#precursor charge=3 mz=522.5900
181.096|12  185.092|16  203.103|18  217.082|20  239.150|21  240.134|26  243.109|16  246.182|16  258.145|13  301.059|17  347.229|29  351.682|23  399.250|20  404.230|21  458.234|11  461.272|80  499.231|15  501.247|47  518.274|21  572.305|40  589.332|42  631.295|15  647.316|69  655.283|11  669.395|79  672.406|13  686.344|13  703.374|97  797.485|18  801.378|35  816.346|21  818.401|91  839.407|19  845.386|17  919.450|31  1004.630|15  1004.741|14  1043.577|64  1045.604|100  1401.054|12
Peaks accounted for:
217.08	internal-TD
239.15	b(2)-H2O
240.13	b(2)-NH3
243.11	internal-NQ
347.23	y(3)
404.23	b(3)
461.27	y(4)
501.25	b(4)-NH3
518.27	b(4)
572.31	y(5)-NH3
589.33	y(5)
647.32	b(5)
686.34	y(6)-NH3
703.37	y(6)
801.38	y(7)-NH3
818.40	y(7)
845.39	b(7)-H2O
919.45	y(8)
Sequence: KQFNETDNQNSLK
Match confidence: 99%
Modifications: none
Share of listed intensity explained: 57%
Taxon: Saccharomyces cerevisiae
Stretches of unproven order: K1-F3, S11-K13

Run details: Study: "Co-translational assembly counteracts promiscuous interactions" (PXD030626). Species: Saccharomyces cerevisiae. The study asks whether structural motifs in yeast nucleoporins drive co-translational assembly of nuclear pore subcomplexes. Quantitative mass spectrometry of StrepII-tagged Nsp1 pull-downs compared complex composition between Nup57 wild-type and Nup57 mutant strains (alpha-beta domain deletion and CCS1 chimeras with Nup82). Recorded for this sample: material: affinity pull-down eluate. Enzyme used for proteolysis: trypsin. The instrument used was Orbitrap Fusion Lumos. Multiply charged fragments may be listed at their singly charged m/z, since the data were charge-deconvoluted.